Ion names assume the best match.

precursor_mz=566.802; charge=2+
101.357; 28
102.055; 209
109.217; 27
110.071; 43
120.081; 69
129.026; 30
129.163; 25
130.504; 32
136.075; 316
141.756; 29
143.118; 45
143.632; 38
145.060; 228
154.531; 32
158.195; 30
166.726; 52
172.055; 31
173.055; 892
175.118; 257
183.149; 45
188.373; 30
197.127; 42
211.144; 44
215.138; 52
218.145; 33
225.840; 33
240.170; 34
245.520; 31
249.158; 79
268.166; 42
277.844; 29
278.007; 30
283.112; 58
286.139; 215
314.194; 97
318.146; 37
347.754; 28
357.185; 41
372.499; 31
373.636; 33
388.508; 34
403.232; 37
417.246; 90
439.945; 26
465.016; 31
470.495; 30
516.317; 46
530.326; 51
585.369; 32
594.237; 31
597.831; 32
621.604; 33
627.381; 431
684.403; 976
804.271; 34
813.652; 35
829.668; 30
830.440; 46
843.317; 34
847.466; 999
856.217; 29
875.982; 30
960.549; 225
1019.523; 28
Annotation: y_1 175.118; y_3 417.246; y_4 530.326; y_5 627.381; y_5 2+ 314.194; y_6 684.403; y_7 847.466; y_8 960.549; b_1 173.055; b_2 286.139; y_7-NH3 830.440; a_1 145.060; PI-CO internal 183.149; PI internal 211.144; GPI internal 268.166; YGP internal 318.146; imm. E 102.055; imm. Y 136.075
Assignment: (+43.01)-EIYGPILER
Match confidence: secure, 99%
Chemical formula: C51H81N13O16
Calculated monoisotopic mass: 1131.5924 Da
Matched intensity: 76%
Bonds covered: 7 of 8
From protein: Alpha-aminoadipic semialdehyde synthase, mitochondrial (AASS, Q9UDR5)
Location: 902-910
Precursor neutral mass: 1131.589 Da
Stretches of unproven order: L7-E8

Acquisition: Species: Homo sapiens. Sample conditions: clinical group: histologically normal; time: adult; material: liver; extract: basic reversed-phase peptide fractionation; method: basic reversed-phase fractionation, LTQ Orbitrap Velos; fraction: 14. The protease here was trypsin. Fragmentation used: HCD.